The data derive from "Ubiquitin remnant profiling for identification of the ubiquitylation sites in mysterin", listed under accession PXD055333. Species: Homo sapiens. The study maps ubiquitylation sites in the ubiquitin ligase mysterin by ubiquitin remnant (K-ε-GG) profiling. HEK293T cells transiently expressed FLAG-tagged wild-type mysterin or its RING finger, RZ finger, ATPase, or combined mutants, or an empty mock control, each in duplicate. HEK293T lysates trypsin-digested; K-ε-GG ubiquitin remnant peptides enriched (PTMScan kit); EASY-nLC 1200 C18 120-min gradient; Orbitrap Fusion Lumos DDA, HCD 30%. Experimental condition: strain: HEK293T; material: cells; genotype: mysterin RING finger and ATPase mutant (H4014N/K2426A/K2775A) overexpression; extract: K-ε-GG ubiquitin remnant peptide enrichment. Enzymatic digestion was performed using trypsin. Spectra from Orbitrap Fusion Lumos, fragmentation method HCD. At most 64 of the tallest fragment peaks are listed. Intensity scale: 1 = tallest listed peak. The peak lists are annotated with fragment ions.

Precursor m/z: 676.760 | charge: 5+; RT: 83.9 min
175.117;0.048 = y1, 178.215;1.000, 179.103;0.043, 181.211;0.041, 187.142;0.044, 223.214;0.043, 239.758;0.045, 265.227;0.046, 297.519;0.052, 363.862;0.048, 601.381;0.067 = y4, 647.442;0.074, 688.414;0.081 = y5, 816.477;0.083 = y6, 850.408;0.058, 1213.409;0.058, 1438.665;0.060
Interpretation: LVHILNMVTGTIHTYPVTEDESLQSLK[+114.0429]AR
Match confidence: 60%
Neutral mass: 3378.764 Da